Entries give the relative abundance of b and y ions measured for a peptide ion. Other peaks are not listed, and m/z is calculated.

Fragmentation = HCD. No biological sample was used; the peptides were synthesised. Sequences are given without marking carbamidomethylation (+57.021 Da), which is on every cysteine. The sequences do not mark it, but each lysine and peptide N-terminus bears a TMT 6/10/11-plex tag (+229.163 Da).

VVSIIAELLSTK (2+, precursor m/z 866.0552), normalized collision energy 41
-----
329.239,99 (b1)
376.276,44 (y1)
428.307,57 (b2)
477.323,30 (y2)
515.339,100 (b3)
564.355,48 (y3)
628.423,57 (b4)
677.440,25 (y4)
741.507,40 (b5)
790.524,19 (y5)
812.544,26 (b6)
919.566,11 (y6)
941.587,37 (b7)
990.603,19 (y7)
1054.671,12 (b8)
1103.687,11 (y8)
1167.755,4 (b9)
1216.771,3 (y9)
1303.803,6 (y10)
1402.872,4 (y11)
-----

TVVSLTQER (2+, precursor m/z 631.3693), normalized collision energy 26
-----
175.119,100 (y1)
304.162,8 (y2)
331.218,70 (b1)
430.286,45 (b2)
432.220,7 (y3)
529.355,58 (b3)
533.268,14 (y4)
616.387,34 (b4)
646.352,14 (y5)
729.471,48 (b5)
733.384,49 (y6)
830.518,40 (b6)
832.452,54 (y7)
931.521,71 (y8)
958.577,28 (b7)
1087.620,80 (b8)
-----

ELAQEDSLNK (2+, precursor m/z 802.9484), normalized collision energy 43
-----
359.213,100 (b1)
376.276,28 (y1)
472.297,47 (b2)
490.319,21 (y2)
543.334,29 (b3)
603.403,7 (y3)
671.393,14 (b4)
690.435,20 (y4)
800.435,7 (b5)
805.462,6 (y5)
915.462,16 (b6)
934.504,5 (y6)
1002.494,7 (b7)
1062.563,2 (y7)
1115.578,1 (b8)
1133.600,3 (y8)
1229.621,1 (b9)
1246.684,2 (y9)
-----

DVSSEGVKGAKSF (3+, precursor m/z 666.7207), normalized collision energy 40
-----
166.086,1 (y1)
345.197,100 (b1)
444.266,29 (b2)
531.298,17 (b3)
548.350,12 (y6(2+))
597.884,4 (y7(2+))
610.376,12 (y3)
618.330,14 (b4)
626.395,23 (y8(2+))
630.864,13 (b8(2+))
659.374,7 (b9(2+))
681.413,10 (y4)
690.916,4 (y9(2+))
694.893,6 (b10(2+))
734.432,6 (y10(2+))
738.435,29 (y5)
747.372,17 (b5)
777.948,12 (y11(2+))
804.394,20 (b6)
827.482,15 (y12(2+))
903.462,13 (b7)
1095.693,7 (y6)
1251.782,2 (y8)
-----

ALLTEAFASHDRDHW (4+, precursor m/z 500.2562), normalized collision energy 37
-----
205.097,6 (y1)
301.207,28 (b1)
342.156,8 (y2)
390.841,1 (y9(3+))
414.291,100 (b2)
433.189,8 (y6(2+))
457.183,1 (y3)
476.705,15 (y7(2+))
512.223,23 (y8(2+))
527.375,57 (b3)
585.757,19 (y9(2+))
613.284,7 (y4)
621.276,19 (y10(2+))
628.423,15 (b4)
685.797,6 (y11(2+))
728.311,7 (y5)
736.321,3 (y12(2+))
757.466,10 (b5)
828.503,3 (b6)
865.370,5 (y6)
952.402,7 (y7)
1023.439,5 (y8)
1170.508,1 (y9)
-----

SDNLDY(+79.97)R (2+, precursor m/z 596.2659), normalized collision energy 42
-----
175.119,22 (y1)
317.202,6 (b1)
418.149,100 (y2)
432.229,24 (b2)
533.176,4 (y3)
546.272,22 (b3)
646.260,2 (y4)
659.356,7 (b4)
760.303,12 (y5)
774.383,36 (b5)
875.329,2 (y6)
-----